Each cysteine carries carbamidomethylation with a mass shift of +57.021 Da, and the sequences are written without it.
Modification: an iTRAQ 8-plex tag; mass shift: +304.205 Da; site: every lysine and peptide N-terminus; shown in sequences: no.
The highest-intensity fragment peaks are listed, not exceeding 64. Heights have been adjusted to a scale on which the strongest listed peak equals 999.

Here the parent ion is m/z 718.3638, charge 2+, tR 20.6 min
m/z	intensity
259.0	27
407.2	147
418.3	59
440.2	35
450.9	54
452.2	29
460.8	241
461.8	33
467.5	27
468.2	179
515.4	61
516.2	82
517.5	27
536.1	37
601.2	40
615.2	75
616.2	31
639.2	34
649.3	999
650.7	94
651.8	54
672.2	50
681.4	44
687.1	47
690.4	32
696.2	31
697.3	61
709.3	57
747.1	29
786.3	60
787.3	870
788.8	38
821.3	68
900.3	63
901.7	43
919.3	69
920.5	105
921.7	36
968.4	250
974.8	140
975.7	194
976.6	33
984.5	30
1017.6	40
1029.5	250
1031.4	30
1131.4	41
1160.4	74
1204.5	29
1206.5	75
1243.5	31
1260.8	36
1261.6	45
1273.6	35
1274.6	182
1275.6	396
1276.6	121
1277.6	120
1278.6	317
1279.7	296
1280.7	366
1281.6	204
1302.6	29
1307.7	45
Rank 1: YFGDIEMTR [high, 99%]
Formula: C57[13C]7H98N15[15N]O19S
Precursor error: +0.7 ppm
Intensity explained: 44%
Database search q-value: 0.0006
Source protein: ATP-dependent RNA helicase DBP5 (DBP5, P20449)
Precursor neutral mass: 1434.713 Da
Order not shown by the fragments: none
Explained peaks:
259.0  y2-NH3
407.2  y3
440.2  a1
468.2  b1
536.1  y4
615.2  b2
616.2  b2 isotope
649.3  y5
672.2  b3
709.3  p-H2O++
787.3  b4
821.3  y7
900.3  b5
968.4  y8
1029.5  b6
1160.4  b7
1243.5  b8-H2O
1261.6  b8

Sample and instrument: The sample analysed here came from Saccharomyces cerevisiae. Protease used: trypsin. Fragmentation mode: CID. MS2 resolution: low (0.5 m/z tolerance).